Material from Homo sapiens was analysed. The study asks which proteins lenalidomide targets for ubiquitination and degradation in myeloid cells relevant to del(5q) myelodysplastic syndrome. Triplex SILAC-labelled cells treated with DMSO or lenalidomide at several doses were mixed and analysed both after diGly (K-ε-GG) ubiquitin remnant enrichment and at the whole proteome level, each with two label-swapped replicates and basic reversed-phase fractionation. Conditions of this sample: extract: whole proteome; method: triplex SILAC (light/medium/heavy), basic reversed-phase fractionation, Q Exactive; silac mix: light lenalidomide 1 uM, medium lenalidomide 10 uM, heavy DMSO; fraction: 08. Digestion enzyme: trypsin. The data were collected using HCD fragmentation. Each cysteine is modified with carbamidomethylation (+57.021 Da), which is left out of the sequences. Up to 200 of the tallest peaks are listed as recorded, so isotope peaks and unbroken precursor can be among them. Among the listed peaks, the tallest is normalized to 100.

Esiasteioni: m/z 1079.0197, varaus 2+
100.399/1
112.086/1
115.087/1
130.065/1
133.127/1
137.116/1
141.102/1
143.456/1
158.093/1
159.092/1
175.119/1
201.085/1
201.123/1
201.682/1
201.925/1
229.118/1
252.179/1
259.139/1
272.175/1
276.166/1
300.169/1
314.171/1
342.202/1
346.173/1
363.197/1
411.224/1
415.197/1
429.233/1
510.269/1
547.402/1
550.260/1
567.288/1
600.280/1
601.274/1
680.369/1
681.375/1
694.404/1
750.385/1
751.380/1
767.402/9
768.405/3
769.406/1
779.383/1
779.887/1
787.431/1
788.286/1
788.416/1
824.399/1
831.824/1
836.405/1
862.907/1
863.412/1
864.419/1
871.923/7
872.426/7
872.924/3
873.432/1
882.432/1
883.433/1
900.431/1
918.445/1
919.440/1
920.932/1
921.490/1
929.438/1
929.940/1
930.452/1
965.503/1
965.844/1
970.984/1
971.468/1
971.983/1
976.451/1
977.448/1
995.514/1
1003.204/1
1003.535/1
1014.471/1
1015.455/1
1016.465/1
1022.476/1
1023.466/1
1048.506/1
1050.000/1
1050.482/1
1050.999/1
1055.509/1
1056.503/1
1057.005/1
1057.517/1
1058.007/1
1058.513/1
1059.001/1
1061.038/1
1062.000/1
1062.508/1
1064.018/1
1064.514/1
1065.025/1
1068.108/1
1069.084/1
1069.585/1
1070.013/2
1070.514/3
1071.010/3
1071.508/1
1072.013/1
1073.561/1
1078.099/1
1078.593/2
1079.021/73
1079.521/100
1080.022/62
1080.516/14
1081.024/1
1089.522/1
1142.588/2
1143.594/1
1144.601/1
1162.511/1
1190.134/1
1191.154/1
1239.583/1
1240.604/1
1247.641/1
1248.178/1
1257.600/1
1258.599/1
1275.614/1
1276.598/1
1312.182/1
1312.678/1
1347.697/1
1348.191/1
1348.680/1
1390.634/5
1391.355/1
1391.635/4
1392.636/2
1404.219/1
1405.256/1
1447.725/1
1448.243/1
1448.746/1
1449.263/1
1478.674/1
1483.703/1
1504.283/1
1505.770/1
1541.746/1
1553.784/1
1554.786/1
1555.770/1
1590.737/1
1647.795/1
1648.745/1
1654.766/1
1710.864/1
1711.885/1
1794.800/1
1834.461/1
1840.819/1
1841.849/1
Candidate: IWDANGSRDFLDSLGFSTR - 99%
PTMs: none | Elemental formula: C95H141N27O31 | Theoretical neutral mass: 2156.0287 Da | Intensity explained: 92% | Measured neutral mass: 2156.025 Da | Order taken from the database: G6-R8
Matched peaks: [(112.086, "imm. R-NH3"), (158.093, "y1-NH3"), (159.092, "imm. W"), (175.119, "y1"), (201.123, "internal-SL"), (229.118, "internal-LD"), (259.139, "y2-NH3"), (272.175, "a2"), (276.166, "y2"), (300.169, "b2"), (346.173, "y3-NH3"), (363.197, "y3"), (415.197, "b3"), (429.233, "internal-LDSL"), (510.269, "y4"), (550.260, "y5-NH3"), (567.288, "y5"), (600.280, "b5"), (680.369, "y6"), (681.375, "y6 iso1"), (767.402, "y7"), (768.405, "y7 iso1"), (769.406, "y7 iso2"), (779.383, "y14²⁺"), (779.887, "y14²⁺ iso1"), (836.405, "y15²⁺"), (863.412, "y16-NH3²⁺"), (871.923, "y16²⁺"), (872.426, "y16²⁺ iso1"), (872.924, "y16²⁺ iso2"), (873.432, "y16²⁺ iso3"), (882.432, "y8"), (883.433, "y8 iso1"), (900.431, "b8"), (920.932, "y17-NH3²⁺"), (929.438, "y17²⁺"), (929.940, "y17²⁺ iso1"), (995.514, "y9"), (1015.455, "b9"), (1016.465, "b9 iso1"), (1022.476, "y18²⁺"), (1070.013, "precursor-H2O²⁺"), (1070.514, "precursor-NH3²⁺"), (1071.010, "precursor-NH3²⁺ iso1"), (1071.508, "precursor-NH3²⁺ iso2"), (1072.013, "precursor-NH3²⁺ iso3"), (1079.021, "precursor²⁺"), (1079.521, "precursor²⁺ iso1"), (1080.022, "precursor²⁺ iso2"), (1080.516, "precursor²⁺ iso3"), (1142.588, "y10"), (1143.594, "y10 iso1"), (1144.601, "y10 iso2"), (1257.600, "y11"), (1258.599, "y11 iso1"), (1275.614, "b11"), (1390.634, "b12"), (1391.635, "b12 iso1"), (1392.636, "b12 iso2"), (1483.703, "y13-NH3"), (1590.737, "b14"), (1654.766, "y15-NH3")]